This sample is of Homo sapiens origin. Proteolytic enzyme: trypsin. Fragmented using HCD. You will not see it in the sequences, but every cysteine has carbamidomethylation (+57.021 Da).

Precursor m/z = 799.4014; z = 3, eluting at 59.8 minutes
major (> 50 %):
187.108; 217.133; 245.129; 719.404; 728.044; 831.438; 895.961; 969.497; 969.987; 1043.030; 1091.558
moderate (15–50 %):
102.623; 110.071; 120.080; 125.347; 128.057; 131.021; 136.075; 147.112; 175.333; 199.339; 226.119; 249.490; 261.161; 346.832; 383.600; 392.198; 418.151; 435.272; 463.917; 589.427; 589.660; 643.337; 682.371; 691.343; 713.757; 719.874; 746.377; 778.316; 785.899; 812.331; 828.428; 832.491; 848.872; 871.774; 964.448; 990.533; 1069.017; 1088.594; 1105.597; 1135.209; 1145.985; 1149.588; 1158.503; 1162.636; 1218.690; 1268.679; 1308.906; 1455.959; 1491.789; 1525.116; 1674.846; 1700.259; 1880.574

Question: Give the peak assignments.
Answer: 147.112: y1, 719.404: y6, 832.491: y7, 1105.597: y10, 1218.690: y11, 1491.789: y14, 746.377: y14^2, 831.438: y16^2, 895.961: y17^2, 969.497: y18^2, 1043.030: y19^2, 1091.558: y20^2, 728.044: y20^3, 187.108: a2, 392.198: int PFF, 691.343: int PFFEGL, 120.080: Imm-F

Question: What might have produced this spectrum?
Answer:
* DVPFFEGLEGSIDTGITVSREK (firm, 99%)